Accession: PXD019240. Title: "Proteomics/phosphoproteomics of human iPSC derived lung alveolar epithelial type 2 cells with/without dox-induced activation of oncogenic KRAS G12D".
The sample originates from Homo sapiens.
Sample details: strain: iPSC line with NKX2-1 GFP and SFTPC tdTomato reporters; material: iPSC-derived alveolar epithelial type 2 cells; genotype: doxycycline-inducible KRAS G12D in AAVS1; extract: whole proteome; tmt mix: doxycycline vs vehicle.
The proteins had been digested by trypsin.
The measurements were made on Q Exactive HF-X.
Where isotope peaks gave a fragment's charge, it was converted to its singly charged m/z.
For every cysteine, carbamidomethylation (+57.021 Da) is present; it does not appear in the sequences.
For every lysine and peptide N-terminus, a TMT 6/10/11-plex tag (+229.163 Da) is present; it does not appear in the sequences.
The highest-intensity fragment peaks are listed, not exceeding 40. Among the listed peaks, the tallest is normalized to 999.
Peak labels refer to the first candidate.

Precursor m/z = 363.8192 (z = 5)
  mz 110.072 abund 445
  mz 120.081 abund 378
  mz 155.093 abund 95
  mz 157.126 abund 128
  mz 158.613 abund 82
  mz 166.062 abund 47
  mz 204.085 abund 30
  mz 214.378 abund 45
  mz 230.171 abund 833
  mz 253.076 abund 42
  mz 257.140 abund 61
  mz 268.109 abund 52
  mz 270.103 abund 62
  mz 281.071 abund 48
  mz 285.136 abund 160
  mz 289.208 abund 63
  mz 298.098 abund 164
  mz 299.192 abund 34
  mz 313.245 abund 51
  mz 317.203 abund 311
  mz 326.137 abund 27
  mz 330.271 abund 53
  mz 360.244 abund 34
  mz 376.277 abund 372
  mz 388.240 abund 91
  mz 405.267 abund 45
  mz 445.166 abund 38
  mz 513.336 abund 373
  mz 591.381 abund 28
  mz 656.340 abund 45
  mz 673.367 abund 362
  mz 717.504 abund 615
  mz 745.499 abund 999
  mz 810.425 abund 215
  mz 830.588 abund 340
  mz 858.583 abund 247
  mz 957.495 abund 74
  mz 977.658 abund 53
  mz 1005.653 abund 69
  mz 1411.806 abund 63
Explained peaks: 376.277 [y1] | 513.336 [y2] | 673.367 [y3] | 810.425 [y4] | 957.495 [y5] | 317.203 [b1] | 388.240 [b2] | 745.499 [b3] | 858.583 [b4] | 1005.653 [b5] | 656.340 [y3-17] | 289.208 [a1] | 360.244 [a2] | 717.504 [a3] | 830.588 [a4] | 977.658 [a5] | 257.140 [int. FH-28] | 270.103 [int. HC-28] | 285.136 [int. FH] | 298.098 [int. HC] | 445.166 [int. FHC] | 110.072 [Imm-H] | 120.081 [Imm-F] | 230.171 [intact tag]
Interpretation: SAKLFHCHK
Estimated probability: 99%
Runners-up: none
Mods: only the fixed ones
Calculated mass: 1814.0594 Da
Error: +0.1 ppm
Intensity explained: 88%
Bonds covered: 8 of 8
Source protein: Chromosome alignment-maintaining phosphoprotein 1 (CHAMP1, Q96JM3)
Taxon: Homo sapiens